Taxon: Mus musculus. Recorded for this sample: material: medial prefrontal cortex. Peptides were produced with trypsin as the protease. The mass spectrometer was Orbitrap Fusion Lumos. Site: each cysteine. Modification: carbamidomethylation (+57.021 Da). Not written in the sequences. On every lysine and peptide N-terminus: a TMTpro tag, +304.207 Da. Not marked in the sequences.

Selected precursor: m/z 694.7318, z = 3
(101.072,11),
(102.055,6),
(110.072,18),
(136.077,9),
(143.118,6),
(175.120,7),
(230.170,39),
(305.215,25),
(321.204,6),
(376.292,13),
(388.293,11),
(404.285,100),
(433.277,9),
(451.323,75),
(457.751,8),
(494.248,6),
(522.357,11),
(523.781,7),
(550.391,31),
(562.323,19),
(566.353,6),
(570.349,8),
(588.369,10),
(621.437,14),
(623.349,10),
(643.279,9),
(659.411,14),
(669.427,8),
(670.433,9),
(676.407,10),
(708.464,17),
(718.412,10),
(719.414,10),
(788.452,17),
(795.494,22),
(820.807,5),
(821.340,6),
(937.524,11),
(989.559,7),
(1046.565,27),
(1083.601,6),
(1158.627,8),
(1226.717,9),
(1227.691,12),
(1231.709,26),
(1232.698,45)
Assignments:
ion	m/z
imm(Q)	101.072
imm(E)	102.055
whole tag	305.215
a1	376.292
b1	404.285
y1	451.323
y2	550.391
b3	588.369
b4	659.411
y4	708.464
b5	788.452
y5	795.494
Best match: VPSAESGGGLQSSAVK, probability 99%
PTMs: only the fixed ones | Monoisotopic mass: 2081.1614 Da | Bonds covered: 8 of 15 | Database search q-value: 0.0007 | Taxon: Mus musculus